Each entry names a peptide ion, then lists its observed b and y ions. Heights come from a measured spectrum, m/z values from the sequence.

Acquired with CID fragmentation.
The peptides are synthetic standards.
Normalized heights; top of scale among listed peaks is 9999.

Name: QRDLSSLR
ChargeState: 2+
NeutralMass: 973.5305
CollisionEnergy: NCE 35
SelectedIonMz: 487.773
mass: [175.119,257.143,285.167,288.179,288.203,344.175,375.235,400.194,423.743,462.267,513.278,575.351,600.310,687.342,690.378,800.426,846.479]
intensity: [4941,53,1898,1126,1126,50,2040,6367,1445,6869,789,9999,979,2276,7050,4714,17]
annotation: ["y1","b4(2+)","b2","y5(2+)","y2","b6(2+)","y3","b3","y7(2+)","y4","b4","y5","b5","b6","y6","b7","y7"]

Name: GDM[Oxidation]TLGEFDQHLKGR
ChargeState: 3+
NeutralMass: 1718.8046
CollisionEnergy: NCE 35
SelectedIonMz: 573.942
mass: [173.056,175.119,232.140,237.163,305.693,320.091,360.235,369.722,421.139,427.236,473.319,500.770,534.223,565.291,591.244,593.802,610.378,650.344,680.796,700.868,720.287,738.437,773.354,774.385,831.899,853.464,867.355,982.382,1000.532,1110.441,1129.575]
intensity: [56,47,67,24,82,403,86,190,314,333,163,1045,1435,1861,307,9999,89,2951,74,3078,302,211,105,641,24,52,29,29,90,17,6]
annotation: ["b2","y1","y2","y4(2+)","y5(2+)","b3","y3","y6(2+)","b4","y7(2+)","y4","y8(2+)","b5","y9(2+)","b6","y10(2+)","y5","y11(2+)","b12(2+)","y12(2+)","b7","y6","b14(2+)","y13(2+)","y14(2+)","y7","b8","b9","y8","b10","y9"]

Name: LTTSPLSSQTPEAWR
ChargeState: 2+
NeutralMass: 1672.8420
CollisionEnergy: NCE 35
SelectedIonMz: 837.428
mass: [316.187,361.198,403.219,432.235,444.222,500.271,561.278,613.356,636.323,658.331,679.839,700.388,730.362,759.378,780.886,787.420,887.437,915.478,974.469,1016.526,1061.501,1113.579,1174.585,1242.621,1271.638,1313.658,1358.670,1459.718,1499.738,1560.765]
intensity: [57,1359,613,922,69,170,276,664,6616,9999,1883,360,1659,4726,342,456,2120,1283,3789,2959,3762,21,497,288,6655,715,912,366,627,56]
annotation: ["b3","y2","b4","y3","y7(2+)","b5","y4","b6","y11(2+)","y5","y12(2+)","b7","y13(2+)","y6","y14(2+)","b8","y7","b9","y8","b10","y9","b11","y10","b12","y11","b13","y12","y13","b14","y14"]

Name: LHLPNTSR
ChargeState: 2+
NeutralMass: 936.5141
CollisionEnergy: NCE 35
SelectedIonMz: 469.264
mass: [175.119,231.147,239.124,251.150,262.151,288.169,344.193,363.199,364.234,412.722,477.242,574.294,575.330,676.378,687.378,763.410,824.437]
intensity: [163,19,11,6606,56,57,88,112,7245,2932,97,9999,2496,70,8935,126,63]
annotation: ["y1","b4(2+)","y4(2+)","b2","y2","b5(2+)","y6(2+)","y3","b3","y7(2+)","y4","y5","b5","b6","y6","b7","y7"]

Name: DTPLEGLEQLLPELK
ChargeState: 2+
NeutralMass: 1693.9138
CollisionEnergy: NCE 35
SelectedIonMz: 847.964
mass: [260.197,314.135,389.239,485.284,486.292,556.261,570.337,599.376,613.283,634.858,691.401,712.460,726.367,739.927,840.519,855.409,969.562,983.468,1082.646,1096.552,1139.667,1209.636,1268.710,1306.689,1381.794,1435.731,1548.816]
intensity: [492,71,98,206,9999,440,134,3169,95,167,298,1225,519,1538,120,39,685,503,118,3049,841,9501,285,127,58,330,293]
annotation: ["y2","b3","y3","y8(2+)","y4","b5","y10(2+)","y5","b6","y11(2+)","y12(2+)","y6","b7","y13(2+)","y7","b8","y8","b9","y9","b10","y10","b11","y11","b12","y12","b13","b14"]